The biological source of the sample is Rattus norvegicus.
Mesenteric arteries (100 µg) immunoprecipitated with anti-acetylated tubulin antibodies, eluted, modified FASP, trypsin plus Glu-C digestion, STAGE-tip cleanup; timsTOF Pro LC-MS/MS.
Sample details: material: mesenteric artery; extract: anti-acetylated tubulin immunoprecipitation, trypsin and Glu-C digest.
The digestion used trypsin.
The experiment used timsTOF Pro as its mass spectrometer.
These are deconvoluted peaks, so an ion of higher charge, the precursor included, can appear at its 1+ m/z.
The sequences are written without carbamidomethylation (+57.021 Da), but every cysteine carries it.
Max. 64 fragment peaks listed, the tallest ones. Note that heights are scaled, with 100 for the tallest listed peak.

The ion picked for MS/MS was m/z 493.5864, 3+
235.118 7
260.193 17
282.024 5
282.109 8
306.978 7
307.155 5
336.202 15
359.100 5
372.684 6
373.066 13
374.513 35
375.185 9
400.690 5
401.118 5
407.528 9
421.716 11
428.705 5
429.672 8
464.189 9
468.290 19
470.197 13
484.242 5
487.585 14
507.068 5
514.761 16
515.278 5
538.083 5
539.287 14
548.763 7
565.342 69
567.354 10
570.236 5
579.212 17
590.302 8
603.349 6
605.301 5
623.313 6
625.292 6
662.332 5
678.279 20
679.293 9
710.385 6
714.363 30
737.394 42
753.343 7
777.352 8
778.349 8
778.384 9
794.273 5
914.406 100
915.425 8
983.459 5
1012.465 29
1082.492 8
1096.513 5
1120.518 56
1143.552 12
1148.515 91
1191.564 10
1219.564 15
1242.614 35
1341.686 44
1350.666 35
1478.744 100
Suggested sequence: HVVDAT[-18.0106]HGDPHALK, 65%; HVVD[-18.0106]ATHGDPHALK, 5%; other, 30%
What each peak is (top candidate):
235.118 7 int. PH
260.193 17 y2
282.024 5 ?
282.109 8 ?
306.978 7 ?
307.155 5 ?
336.202 15 b3
359.100 5 ?
372.684 6 ?
373.066 13 ?
374.513 35 ?
375.185 9 ?
400.690 5 ?
401.118 5 ?
407.528 9 ?
421.716 11 ?
428.705 5 ?
429.672 8 ?
464.189 9 ?
468.290 19 y4
470.197 13 ?
484.242 5 ?
487.585 14 precursor-H2O+++
507.068 5 ?
514.761 16 y10++
515.278 5 ?
538.083 5 ?
539.287 14 ?
548.763 7 ?
565.342 69 y5
567.354 10 ?
570.236 5 ?
579.212 17 ?
590.302 8 ?
603.349 6 ?
605.301 5 b6
623.313 6 ?
625.292 6 ?
662.332 5 ?
678.279 20 ?
679.293 9 ?
710.385 6 ?
714.363 30 ?
737.394 42 y7
753.343 7 ?
777.352 8 ?
778.349 8 ?
778.384 9 ?
794.273 5 ?
914.406 100 b9
915.425 8 ?
983.459 5 ?
1012.465 29 ?
1082.492 8 ?
1096.513 5 ?
1120.518 56 a11
1143.552 12 y11
1148.515 91 b11
1191.564 10 a12
1219.564 15 b12
1242.614 35 y12
1341.686 44 y13
1350.666 35 ?
1478.744 100 precursor